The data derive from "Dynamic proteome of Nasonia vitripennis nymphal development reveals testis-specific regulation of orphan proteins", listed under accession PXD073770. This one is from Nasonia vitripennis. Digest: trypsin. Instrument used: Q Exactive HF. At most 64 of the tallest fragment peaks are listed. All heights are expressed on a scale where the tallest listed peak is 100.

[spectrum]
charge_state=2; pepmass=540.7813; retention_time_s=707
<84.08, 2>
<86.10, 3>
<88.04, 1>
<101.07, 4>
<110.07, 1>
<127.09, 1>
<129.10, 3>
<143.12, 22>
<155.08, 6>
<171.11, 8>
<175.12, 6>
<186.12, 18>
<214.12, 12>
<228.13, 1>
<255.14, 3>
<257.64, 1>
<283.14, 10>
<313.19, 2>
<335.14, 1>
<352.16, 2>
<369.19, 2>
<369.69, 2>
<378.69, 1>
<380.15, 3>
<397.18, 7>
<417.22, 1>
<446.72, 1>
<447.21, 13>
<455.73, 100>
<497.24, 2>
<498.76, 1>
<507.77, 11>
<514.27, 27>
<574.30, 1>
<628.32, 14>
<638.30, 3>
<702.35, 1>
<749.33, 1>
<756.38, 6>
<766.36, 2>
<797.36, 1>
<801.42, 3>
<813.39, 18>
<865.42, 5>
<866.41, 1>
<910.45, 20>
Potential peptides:
- AVPGQNPNQR (high)
Chemical formula: C44H73N17O15; Monoisotopic mass: 1079.5472 Da; Error: +0.8 ppm; Backbone bonds with an ion: 7 of 9; Taxon: Nasonia vitripennis; Order not shown by the fragments: A1-V2, N8-Q9
Ion assignments: Q immonium (101.07), int. PG-CO (127.09), a2+ (143.12), int. PG (155.08), b2+ (171.11), y1+ (175.12), int. PGQ (283.14), y6++ (378.69), int. PGQN (397.18), y3+ (417.22), y8-NH3++ (447.21), y8++ (455.73), y4-NH3+ (497.24), y4+ (514.27), y5+ (628.32), y6+ (756.38), y7+ (813.39), y8+ (910.45)